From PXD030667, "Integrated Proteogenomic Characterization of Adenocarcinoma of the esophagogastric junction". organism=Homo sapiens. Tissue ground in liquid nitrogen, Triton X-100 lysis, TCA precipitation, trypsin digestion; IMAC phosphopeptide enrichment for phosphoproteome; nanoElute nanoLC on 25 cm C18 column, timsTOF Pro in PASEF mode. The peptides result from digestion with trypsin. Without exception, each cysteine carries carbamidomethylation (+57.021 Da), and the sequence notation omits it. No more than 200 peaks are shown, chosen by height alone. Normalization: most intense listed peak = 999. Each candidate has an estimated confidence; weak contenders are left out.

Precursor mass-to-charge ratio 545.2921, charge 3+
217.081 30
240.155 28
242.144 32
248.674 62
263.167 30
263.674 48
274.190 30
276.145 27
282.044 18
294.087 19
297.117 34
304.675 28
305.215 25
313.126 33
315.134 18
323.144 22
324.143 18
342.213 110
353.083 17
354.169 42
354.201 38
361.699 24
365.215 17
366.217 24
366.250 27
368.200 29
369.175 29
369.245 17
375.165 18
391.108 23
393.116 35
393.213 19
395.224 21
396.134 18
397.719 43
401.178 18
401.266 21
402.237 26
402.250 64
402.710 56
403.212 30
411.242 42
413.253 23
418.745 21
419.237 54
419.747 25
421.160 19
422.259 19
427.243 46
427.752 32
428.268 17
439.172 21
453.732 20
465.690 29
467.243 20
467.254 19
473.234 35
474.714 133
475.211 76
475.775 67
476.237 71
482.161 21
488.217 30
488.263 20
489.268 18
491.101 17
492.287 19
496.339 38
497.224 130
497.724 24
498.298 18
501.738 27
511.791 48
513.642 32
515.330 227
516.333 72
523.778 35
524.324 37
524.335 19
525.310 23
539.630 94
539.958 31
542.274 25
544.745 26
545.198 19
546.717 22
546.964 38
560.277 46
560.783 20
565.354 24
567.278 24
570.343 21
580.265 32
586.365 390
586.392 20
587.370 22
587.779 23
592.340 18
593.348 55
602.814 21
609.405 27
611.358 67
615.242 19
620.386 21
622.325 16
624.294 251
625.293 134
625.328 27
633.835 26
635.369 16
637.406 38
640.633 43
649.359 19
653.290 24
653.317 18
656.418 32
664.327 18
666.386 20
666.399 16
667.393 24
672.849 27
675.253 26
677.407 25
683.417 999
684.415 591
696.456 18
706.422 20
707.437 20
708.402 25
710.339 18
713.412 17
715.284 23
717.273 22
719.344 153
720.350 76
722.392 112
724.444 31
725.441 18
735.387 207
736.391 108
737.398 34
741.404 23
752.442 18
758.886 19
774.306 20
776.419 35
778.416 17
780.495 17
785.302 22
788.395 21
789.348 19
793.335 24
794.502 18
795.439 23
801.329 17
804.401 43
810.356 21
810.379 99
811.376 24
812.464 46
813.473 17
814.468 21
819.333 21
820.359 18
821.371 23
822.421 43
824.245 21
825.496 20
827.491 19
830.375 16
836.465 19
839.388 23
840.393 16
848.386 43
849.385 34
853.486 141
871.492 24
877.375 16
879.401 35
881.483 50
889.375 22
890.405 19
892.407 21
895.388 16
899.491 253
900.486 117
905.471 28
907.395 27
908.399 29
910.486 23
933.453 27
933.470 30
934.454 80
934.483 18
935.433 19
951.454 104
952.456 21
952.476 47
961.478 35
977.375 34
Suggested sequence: KRGS(ph)LLSEPAIQVR (0.99)
Molecular formula: C67H121N22O23P | Precursor error: -10.3 ppm | Cleavages seen: 7 of 13 | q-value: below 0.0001 | Species: Homo sapiens | Residues whose order the peaks leave open: K1-L6, V13-R14
Peak annotations:
217.08 → internal SE
274.19 → y2
342.21 → y6^2
368.20 → b6^2
402.25 → y3
402.71 → b7-H2O^2
403.21 → b7-H2O^2 iso1
411.24 → b4-H3PO4
427.24 → b8-H3PO4^2
475.78 → b9-H3PO4^2
476.24 → b8^2
498.30 → y4-NH3
515.33 → y4
516.33 → y4 iso1
524.32 → b5-H3PO4
539.63 → prec-NH3^3
560.28 → b10^2
560.78 → b10^2 iso1
586.37 → y5
587.37 → y5 iso1
637.41 → b6-H3PO4
666.39 → y6-NH3
683.42 → y6
684.42 → y6 iso1
724.44 → b7-H3PO4
725.44 → b7-H3PO4 iso1
735.39 → b6
736.39 → b6 iso1
737.40 → b6 iso2
795.44 → y7-NH3
804.40 → b7-H2O
812.46 → y7
813.47 → y7 iso1
822.42 → b7
853.49 → b8-H3PO4
881.48 → y8-H2O
899.49 → y8
933.45 → b8-H2O
934.45 → b8-NH3
951.45 → b8
952.46 → b8 iso1